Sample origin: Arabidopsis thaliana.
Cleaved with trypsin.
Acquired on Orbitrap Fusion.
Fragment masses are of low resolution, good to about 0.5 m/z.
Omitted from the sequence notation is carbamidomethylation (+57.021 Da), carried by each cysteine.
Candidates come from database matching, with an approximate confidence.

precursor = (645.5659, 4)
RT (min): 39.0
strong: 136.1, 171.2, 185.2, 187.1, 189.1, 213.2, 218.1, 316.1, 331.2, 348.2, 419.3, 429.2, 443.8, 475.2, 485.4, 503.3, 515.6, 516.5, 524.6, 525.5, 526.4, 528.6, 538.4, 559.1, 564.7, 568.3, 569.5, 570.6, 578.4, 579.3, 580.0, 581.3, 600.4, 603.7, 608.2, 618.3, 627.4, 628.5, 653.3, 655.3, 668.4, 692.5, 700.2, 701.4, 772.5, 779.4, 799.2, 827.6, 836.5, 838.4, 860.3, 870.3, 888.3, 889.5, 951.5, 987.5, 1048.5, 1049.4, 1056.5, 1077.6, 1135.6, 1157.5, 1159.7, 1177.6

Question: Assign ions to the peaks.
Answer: [(348.2, "y4"), (419.3, "y5 +A"), (579.3, "y6 +C"), (692.5, "y7 +L"), (779.4, "y8 +S"), (836.5, "y9 +G"), (951.5, "y10 +D"), (1048.5, "y11 +P"), (1135.6, "y12 +S"), (568.3, "y12++"), (653.3, "y14++ +AV"), (189.1, "b2 +ST"), (668.4, "b7"), (987.5, "b10 +GYV"), (331.2, "y4-NH3"), (171.2, "b2-H2O"), (1056.5, "b11-H2O"), (187.1, "y2-NH3 or b4++"), (136.1, "imm. Y"), (1049.4, "y11 13C")]

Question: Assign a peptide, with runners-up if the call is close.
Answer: STLAGHTGYVSTVAVSPDGSLCASGGK
Match probability: 0.99

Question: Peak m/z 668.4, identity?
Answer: The signal at m/z 668.4 is annotated b7: the first 7 residues (STLAGHT), charge 1+.

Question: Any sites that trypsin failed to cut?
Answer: Zero missed sites.

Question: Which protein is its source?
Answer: Small ribosomal subunit protein RACK1z (RACK1A, O24456), residues 188 to 214.

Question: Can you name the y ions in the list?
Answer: y4, y5, y6, y7, y8, y9, y10, y11, y12 and y14.